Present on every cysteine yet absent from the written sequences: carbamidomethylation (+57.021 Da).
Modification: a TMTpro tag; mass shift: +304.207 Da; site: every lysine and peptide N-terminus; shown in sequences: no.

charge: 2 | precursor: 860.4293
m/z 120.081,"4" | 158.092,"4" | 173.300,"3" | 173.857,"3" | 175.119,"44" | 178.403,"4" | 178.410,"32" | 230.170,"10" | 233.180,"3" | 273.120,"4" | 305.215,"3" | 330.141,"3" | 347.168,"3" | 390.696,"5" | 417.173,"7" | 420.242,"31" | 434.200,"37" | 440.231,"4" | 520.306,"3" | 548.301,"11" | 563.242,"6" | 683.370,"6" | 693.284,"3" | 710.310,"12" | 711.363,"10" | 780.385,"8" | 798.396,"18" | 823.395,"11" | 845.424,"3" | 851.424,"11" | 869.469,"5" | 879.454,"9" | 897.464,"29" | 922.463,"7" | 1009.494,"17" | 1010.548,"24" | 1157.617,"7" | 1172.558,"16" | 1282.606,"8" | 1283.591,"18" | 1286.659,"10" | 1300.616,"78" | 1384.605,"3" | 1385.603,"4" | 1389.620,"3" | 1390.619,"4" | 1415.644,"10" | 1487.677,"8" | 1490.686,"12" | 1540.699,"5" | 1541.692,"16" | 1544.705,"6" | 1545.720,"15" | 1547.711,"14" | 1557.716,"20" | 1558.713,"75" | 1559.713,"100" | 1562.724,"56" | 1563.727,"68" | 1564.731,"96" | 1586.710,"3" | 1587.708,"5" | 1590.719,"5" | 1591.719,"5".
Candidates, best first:
- DQYSVIFESGDR [confident]
Mods: only the fixed ones
Molecular formula: C69[13C]7H115N17[15N]2O26
Calculated monoisotopic mass: 1718.8436 Da
Bonds covered: 10 of 11
Protein: Eukaryotic translation initiation factor 3 subunit B (EIF3B, P55884)
Protein positions: 304-315
Species: Homo sapiens
Marked peaks:
m/z 120.081,"4" F immonium | 158.092,"4" y1-17 | 173.300,"3" ? | 173.857,"3" ? | 175.119,"44" y1 | 178.403,"4" ? | 178.410,"32" ? | 230.170,"10" ? | 233.180,"3" ? | 273.120,"4" y2-17 | 305.215,"3" tag ion | 330.141,"3" y3-17 | 347.168,"3" y3 | 390.696,"5" ? | 417.173,"7" y4-17 | 420.242,"31" b1 | 434.200,"37" y4 | 440.231,"4" ? | 520.306,"3" a2 | 548.301,"11" b2 | 563.242,"6" y5 | 683.370,"6" a3 | 693.284,"3" y6-17 | 710.310,"12" y6 | 711.363,"10" b3 | 780.385,"8" b4-18 | 798.396,"18" b4 | 823.395,"11" y7 | 845.424,"3" ? | 851.424,"11" parent-18^2+ | 869.469,"5" a5 | 879.454,"9" b5-18 | 897.464,"29" b5 | 922.463,"7" y8 | 1009.494,"17" y9 | 1010.548,"24" b6 | 1157.617,"7" b7 | 1172.558,"16" y10 | 1282.606,"8" y11-18 | 1283.591,"18" y11-17 | 1286.659,"10" b8 | 1300.616,"78" y11 | 1384.605,"3" ? | 1385.603,"4" ? | 1389.620,"3" ? | 1390.619,"4" ? | 1415.644,"10" ? | 1487.677,"8" ? | 1490.686,"12" ? | 1540.699,"5" ? | 1541.692,"16" ? | 1544.705,"6" ? | 1545.720,"15" ? | 1547.711,"14" ? | 1557.716,"20" ? | 1558.713,"75" ? | 1559.713,"100" ? | 1562.724,"56" ? | 1563.727,"68" ? | 1564.731,"96" ? | 1586.710,"3" ? | 1587.708,"5" ? | 1590.719,"5" ? | 1591.719,"5" ?.

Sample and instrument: Sample origin: Homo sapiens. Digested with trypsin. The instrument in this experiment was Orbitrap Fusion Lumos; ions were fragmented by HCD.